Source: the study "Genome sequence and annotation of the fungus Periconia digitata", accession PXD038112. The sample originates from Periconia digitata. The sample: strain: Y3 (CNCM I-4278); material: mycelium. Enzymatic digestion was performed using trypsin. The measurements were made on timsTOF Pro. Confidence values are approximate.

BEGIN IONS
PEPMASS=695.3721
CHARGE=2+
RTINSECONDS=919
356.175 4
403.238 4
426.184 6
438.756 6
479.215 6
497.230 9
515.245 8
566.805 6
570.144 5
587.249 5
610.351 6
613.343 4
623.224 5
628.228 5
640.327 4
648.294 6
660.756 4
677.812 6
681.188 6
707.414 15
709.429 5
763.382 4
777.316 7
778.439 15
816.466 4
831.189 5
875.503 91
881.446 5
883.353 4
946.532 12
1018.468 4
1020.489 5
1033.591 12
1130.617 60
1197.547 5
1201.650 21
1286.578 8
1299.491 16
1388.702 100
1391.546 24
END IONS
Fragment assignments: 610.351: y6; 707.414: y7 +P; 778.439: y8 +A; 875.503: y9 +P; 946.532: y10 +A; 1033.591: y11 +S; 1130.617: y12 +P; 1201.650: y13 +A; 515.245: b6; 497.230: b6-18
Peptide matches:
1. STAPSAPAPAPAPVR | good, 90%
Modifications: none
Molecular formula: C61H100N18O19
Calculated monoisotopic mass: 1388.7412 Da
Error: -8.3 ppm
Intensity explained: 47%
Cleavages seen: 8 of 14
From protein: Translation initiation factor 5A-like N-terminal domain-containing protein (PDIGIT_LOCUS13997, A0A9W4UTE0)
Taxon: Periconia digitata
Specificity: one end was not made by the enzyme